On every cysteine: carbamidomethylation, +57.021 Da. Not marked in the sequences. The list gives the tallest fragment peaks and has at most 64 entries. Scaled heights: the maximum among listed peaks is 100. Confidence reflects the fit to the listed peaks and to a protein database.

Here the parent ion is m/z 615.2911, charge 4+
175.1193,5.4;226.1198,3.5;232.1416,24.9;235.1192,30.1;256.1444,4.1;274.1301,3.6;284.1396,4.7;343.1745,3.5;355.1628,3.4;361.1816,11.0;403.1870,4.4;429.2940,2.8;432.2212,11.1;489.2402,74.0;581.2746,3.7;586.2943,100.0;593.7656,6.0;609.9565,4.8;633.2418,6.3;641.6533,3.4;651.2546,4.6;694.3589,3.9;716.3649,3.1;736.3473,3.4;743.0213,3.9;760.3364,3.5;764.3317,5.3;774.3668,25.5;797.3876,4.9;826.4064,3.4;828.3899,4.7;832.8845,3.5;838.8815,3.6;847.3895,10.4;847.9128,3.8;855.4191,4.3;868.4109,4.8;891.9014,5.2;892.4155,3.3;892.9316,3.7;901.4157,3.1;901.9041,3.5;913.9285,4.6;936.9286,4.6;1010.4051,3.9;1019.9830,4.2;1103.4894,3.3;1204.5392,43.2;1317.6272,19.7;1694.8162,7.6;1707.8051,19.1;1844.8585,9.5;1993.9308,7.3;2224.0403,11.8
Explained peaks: no ion series assigned
Candidate peptides: unknown

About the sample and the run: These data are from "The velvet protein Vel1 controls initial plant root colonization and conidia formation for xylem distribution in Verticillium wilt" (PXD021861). Organism(s): Verticillium dahliae JR2. The sample: strain: JR2; material: mycelium; medium: potato dextrose medium; time: 72 h growth; extract: GFP-Trap affinity pull-down. The sample was digested using trypsin. The mass spectrometer was Q Exactive HF. Processing: isotope clusters collapsed and converted to charge 1; other peaks left as measured.